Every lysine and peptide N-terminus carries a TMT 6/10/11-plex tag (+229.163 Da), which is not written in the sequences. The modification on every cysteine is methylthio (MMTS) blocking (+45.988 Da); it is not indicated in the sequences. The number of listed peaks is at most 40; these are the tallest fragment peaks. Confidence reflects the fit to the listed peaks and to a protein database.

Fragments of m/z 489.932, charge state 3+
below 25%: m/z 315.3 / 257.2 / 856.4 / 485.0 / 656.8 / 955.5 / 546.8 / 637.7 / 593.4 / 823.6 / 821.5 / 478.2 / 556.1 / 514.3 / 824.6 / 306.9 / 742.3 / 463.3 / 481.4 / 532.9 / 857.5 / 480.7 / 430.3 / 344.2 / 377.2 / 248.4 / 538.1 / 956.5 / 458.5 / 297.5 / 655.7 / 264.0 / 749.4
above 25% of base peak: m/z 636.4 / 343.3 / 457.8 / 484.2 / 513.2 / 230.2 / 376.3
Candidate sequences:
* TVYCNVHK | very strong
Modified residues: only the fixed ones | Matched intensity: 36% | Source protein: Transcription intermediary factor 1-beta (TRIM28, Q13263)
Ion assignments:
ion	m/z
y2²⁺	257.2
y3²⁺	306.9
y1	376.3
y1 M+1	377.2
b2	430.3
b6²⁺	478.2
precursor-H2O³⁺	484.2
y2	513.2
y2 M+1	514.3
b7²⁺	546.8
b3	593.4
b4	742.3
b5	856.4
b5 M+1	857.5
b6	955.5
b6 M+1	956.5

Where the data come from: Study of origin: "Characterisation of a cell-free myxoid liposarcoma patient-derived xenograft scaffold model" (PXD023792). Taxonomy: Homo sapiens. The peptides come from proteins digested with trypsin. Fragment spectra were generated by CID and measured on Orbitrap Fusion. Fragment masses are of low resolution, good to about 0.5 m/z.